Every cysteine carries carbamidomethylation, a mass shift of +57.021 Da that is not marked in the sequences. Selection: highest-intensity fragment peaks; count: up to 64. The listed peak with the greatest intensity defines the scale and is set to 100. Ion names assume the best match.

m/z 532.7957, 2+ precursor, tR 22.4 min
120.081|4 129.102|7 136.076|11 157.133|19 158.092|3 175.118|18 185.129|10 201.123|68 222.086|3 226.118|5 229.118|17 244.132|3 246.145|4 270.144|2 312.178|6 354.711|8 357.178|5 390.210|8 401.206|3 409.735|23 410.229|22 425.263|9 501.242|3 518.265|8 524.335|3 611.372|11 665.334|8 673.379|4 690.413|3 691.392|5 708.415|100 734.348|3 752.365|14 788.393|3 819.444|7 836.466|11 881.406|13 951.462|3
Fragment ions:
158.092	y1-NH3
175.118	y1
201.123	a2
226.118	QP internal
229.118	b2
312.178	y2
354.711	y6²⁺
357.178	b3
409.735	y7-H2O²⁺
410.229	y7-NH3²⁺
425.263	y3
524.335	y4
611.372	y5
690.413	y6-H2O
691.392	y6-NH3
708.415	y6
819.444	y7-NH3
836.466	y7
Proposed peptide: DIQPSVLHR (99%)
Modifications: none | Formula: C46H77N15O14 | Monoisotopic mass: 1063.5774 Da | Mass error: -0.6 ppm | Share of listed intensity explained: 71% | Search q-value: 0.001 | Protein: Phosphoenolpyruvate-dependent phosphotransferase system (ptsP, P37177) | Protein's organism: Escherichia coli | Cleavage: one end was not made by the enzyme

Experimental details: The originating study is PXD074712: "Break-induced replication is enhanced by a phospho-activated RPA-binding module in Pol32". The study covers Escherichia coli and Saccharomyces cerevisiae. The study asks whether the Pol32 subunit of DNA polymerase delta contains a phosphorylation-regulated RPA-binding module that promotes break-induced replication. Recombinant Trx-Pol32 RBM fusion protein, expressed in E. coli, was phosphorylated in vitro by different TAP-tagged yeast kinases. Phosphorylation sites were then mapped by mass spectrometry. Sample conditions: material: recombinant Trx-Pol32 RBM (aa 248-264) fusion protein expressed in E. coli; treatment: in vitro kinase reaction with TAP-tagged Rim11. enzyme=trypsin. Which instrument and fragmentation? Orbitrap Exploris 480 and HCD.